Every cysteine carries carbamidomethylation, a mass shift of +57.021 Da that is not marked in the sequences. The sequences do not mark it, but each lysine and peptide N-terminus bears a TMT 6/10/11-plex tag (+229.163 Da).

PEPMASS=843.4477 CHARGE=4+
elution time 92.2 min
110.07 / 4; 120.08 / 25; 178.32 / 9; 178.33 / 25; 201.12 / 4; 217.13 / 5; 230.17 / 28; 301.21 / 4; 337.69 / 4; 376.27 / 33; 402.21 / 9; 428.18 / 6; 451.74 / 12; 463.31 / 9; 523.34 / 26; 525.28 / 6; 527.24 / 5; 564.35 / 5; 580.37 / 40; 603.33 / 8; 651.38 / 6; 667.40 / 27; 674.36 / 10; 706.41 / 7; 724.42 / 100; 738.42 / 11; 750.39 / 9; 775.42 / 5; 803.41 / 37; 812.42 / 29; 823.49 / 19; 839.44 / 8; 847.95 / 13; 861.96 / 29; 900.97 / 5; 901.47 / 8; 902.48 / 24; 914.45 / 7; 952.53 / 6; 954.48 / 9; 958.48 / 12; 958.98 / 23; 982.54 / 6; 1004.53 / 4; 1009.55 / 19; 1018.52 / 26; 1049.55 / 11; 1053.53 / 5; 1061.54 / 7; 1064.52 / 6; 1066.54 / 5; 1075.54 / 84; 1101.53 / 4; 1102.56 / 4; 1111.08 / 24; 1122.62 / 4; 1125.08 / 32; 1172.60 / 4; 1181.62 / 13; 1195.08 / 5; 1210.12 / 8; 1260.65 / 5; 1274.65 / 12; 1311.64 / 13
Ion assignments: imm F 120.08; cleaved tag 230.17; b1 301.21; y1 376.27; PSEN internal 428.18; y2 523.34; PSENV internal 527.24; y3 580.37; b4 603.33; y4 667.40; b5 674.36; y5-18 706.41; y5 724.42; a6 775.42; b6 803.41; b13^2 812.42; y6 823.49; b14^2 861.96; b15-18^2 901.47; b7 902.48; y7 952.53; y8 1009.55; b17^2 1018.52; b8 1049.55; b18-18^2 1066.54; b18^2 1075.54; b19^2 1125.08; b20-18^2 1172.60; b20^2 1181.62; b21^2 1210.12; b22^2 1274.65; b10 1311.64
Proposed sequence: ASNTAEVFFDGVRVPSENVLGEVGSGFK
Match probability: 0.99
Modifications: only the fixed ones
Theoretical neutral mass: 3369.7611 Da
Explained intensity: 72%
Bonds covered: 20 of 27
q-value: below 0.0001
From protein: Very long-chain specific acyl-CoA dehydrogenase, mitochondrial (ACADVL, P49748)
Protein's organism: Homo sapiens
Order not shown by the fragments: S2-T4, F9-D10, G11-R13, P15-E17
Likely interfering peptide: GTYTFDIDKWDDPNFNPFSSTSK (4+, m/z 843.18): y2 463.31; y3 564.35; y4 651.38; y5 738.42; b6 914.45; y7 982.54

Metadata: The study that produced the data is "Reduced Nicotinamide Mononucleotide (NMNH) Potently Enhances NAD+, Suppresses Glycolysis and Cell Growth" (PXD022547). Sample species: Homo sapiens. Sample details: material: cultured cells. Protease: trypsin. Instrument = Orbitrap Fusion Lumos; fragmentation = HCD.